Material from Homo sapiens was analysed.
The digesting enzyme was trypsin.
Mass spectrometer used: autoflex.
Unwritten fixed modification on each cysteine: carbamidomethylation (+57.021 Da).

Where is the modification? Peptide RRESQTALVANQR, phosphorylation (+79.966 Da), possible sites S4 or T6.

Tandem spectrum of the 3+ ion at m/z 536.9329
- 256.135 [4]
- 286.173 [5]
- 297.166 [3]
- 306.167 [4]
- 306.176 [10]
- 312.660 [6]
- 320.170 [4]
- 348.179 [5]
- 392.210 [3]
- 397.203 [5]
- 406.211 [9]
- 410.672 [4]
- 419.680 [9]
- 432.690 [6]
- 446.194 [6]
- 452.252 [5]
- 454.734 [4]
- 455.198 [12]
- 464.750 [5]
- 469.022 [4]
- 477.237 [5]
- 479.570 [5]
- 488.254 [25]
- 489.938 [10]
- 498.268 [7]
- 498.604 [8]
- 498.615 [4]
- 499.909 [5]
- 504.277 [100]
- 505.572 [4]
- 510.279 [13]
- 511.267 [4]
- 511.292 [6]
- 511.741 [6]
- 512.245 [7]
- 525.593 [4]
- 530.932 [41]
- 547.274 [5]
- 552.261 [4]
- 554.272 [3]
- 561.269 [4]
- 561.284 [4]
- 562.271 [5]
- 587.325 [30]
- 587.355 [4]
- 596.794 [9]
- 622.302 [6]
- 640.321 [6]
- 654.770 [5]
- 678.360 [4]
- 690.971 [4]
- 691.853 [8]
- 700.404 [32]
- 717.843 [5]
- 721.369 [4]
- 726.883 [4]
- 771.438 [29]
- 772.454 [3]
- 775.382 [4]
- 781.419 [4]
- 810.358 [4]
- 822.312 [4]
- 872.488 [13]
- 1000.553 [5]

The location is S4: RRES(ph)QTALVANQR. The evidence from y8 at 872.488 and y9 at 1000.553 fits S4 and not T6.

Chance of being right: 0.99
Marked peaks:
| m/z | ion |
|---|---|
| 256.14 | b4-H3PO4^2+ |
| 286.17 | internal-TAL |
| 320.17 | b5-H3PO4^2+ |
| 406.21 | b7-H3PO4^2+ |
| 410.67 | b6-H2O^2+ |
| 419.68 | b6^2+ |
| 446.19 | b7-H2O^2+ |
| 455.20 | b7^2+ |
| 488.25 | y4 |
| 504.28 | parent-H3PO4^3+ |
| 511.27 | b4-H3PO4 |
| 511.74 | b8^2+ |
| 512.25 | b8^2+ 13C |
| 530.93 | parent-H2O^3+ |
| 552.26 | b9-H2O^2+ |
| 561.28 | b9^2+ |
| 587.33 | y5 |
| 596.79 | b10^2+ |
| 700.40 | y6 |
| 717.84 | b12^2+ |
| 771.44 | y7 |
| 872.49 | y8 |
| 1000.55 | y9 |